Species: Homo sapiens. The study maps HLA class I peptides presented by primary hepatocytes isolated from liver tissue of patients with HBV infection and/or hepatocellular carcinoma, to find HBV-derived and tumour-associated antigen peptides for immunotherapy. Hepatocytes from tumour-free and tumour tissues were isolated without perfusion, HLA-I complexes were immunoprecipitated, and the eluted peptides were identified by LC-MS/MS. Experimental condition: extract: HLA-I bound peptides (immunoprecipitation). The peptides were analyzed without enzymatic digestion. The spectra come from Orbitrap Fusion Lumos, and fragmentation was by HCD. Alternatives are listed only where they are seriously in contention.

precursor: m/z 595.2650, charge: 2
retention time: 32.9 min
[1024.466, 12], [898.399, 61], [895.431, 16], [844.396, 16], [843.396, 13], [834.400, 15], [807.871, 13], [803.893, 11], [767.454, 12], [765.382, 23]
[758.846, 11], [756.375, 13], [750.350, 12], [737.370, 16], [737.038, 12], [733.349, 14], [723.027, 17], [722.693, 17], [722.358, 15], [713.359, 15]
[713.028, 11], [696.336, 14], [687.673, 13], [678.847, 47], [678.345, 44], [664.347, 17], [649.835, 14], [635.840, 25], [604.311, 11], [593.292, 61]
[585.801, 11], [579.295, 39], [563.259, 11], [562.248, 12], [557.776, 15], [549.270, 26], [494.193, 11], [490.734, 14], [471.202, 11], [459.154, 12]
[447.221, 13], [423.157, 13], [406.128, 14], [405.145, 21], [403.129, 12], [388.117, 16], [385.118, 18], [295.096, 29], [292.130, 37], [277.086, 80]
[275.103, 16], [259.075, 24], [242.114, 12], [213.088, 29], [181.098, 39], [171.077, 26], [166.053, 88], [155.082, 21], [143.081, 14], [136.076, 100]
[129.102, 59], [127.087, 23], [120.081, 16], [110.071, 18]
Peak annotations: 166.05: y1, 295.10: y2, 423.16: y3, 494.19: y4, 898.40: y7, 292.13: b2, 549.27: b4, 696.34: b5, 895.43: b7, 1024.47: b8, 277.09: y2-H2O, 405.15: y3-H2O, 406.13: y3-NH3, 834.40: y7-CH4SO, 275.10: b2-NH3, 750.35: b6-NH3, 120.08: immonium F, 136.08: immonium Y
Best hit: YQKEFAQEM(+15.99)
Probability: 0.99
Runners-up: none close
Chemical formula: C52H76N12O18S
Explained intensity: 39%
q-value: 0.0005
Protein: Sushi domain-containing protein 1 (SUSD1, Q6UWL2)
Position in protein: 531-539
Organism: Homo sapiens